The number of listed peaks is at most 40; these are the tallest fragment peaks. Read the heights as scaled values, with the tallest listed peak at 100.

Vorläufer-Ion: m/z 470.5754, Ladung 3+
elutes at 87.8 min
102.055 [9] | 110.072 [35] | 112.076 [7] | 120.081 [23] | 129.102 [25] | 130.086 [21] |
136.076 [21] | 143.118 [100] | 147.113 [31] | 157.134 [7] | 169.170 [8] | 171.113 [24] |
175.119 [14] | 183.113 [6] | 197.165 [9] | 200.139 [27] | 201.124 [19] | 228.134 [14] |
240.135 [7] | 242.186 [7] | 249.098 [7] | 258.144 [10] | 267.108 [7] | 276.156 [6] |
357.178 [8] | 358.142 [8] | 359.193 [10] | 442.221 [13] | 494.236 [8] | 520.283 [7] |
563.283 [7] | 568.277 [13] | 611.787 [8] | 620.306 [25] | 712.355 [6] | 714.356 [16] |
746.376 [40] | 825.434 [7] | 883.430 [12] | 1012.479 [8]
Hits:
1. AVNLEHPEMLEK: 99%
Modified residues: none; Theoretical neutral mass: 1408.7021 Da; Error: +1.6 ppm; Intensity explained: 72%
Matched peaks:
102.055 E immonium
110.072 H immonium
129.102 y1-H2O
130.086 y1-NH3
143.118 a2
147.113 y1
171.113 b2
200.139 NL-CO internal
228.134 NL internal
249.098 EH-H2O internal
258.144 y2-H2O
267.108 EH internal
276.156 y2
357.178 NLE internal
358.142 PEM internal
442.221 y7++
494.236 NLEH internal
520.283 y4
563.283 y9++
611.787 y10-NH3++
620.306 y10++
746.376 y6
883.430 y7
1012.479 y8

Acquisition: The biological material was derived from Homo sapiens. The sample: material: colorectal tissue, microdissected cells (FFPE); clinical group: normal mucosa. The data were collected using HCD fragmentation.